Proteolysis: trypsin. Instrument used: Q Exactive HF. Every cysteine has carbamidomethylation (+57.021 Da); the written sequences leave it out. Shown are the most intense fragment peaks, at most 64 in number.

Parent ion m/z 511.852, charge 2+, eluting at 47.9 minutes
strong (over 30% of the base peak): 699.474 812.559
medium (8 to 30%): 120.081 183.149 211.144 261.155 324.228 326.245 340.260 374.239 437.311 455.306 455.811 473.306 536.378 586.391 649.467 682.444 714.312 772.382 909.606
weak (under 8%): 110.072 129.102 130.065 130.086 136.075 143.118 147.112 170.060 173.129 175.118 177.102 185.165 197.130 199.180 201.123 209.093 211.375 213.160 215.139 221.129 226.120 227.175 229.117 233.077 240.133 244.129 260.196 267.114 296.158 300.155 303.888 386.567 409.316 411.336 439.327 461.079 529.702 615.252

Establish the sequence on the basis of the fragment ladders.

At charge 2+, a precursor m/z of 511.852 gives a neutral mass of 1021.689 Da.

For the y series, read from the C-terminus and start from water plus a proton (19.018):
y1 147.112: +128.094 = K
y2 261.155: +114.043 = N
y3 374.239: +113.084 = L/I
y4 473.306: +99.067 = V
y5 586.391: +113.085 = L/I
y6 699.474: +113.083 = L/I
y7 812.559: +113.085 = L/I
y8 909.606: +97.047 = P
MH+ minus the last y ion: 113.09 = L/I

b ions in order from the N-terminus, measured from a proton (1.007):
b2 211.144: +210.137 = a gap consistent with L/I + P
b3 324.228: +113.084 = L/I
b4 437.311: +113.083 = L/I
b6 649.467: +212.156 = a gap consistent with L/I + V
Subtract the last b ion from the whole peptide (MH+, less water): 355.22 = a gap, not read here

The peptide in the match is LPLLLVLNK, at 1021.690 Da by calculation. Telling L from I takes more than these masses.

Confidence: very strong
What each peak is: 699.474: y6, 812.559: y7, 586.391: y5, 374.239: y3, 324.228: b3, 473.306: y4, 437.311: b4, 183.149: a2, 211.144: b2, 261.155: y2, 909.606: y8, 682.444: y6-NH3, 536.378: int. PLLLV, 455.811: y8++ M+1, 455.306: y8++, 649.467: b6, 326.245: int. LLV, 340.260: int. LLL, 129.102: y1-H2O, 227.175: int. LL, 439.327: int. LLLV, 409.316: a4, 147.112: y1, 185.165: int. LV-CO, 213.160: int. LV, 130.086: y1-NH3, 244.129: y2-NH3, 199.180: int. LL-CO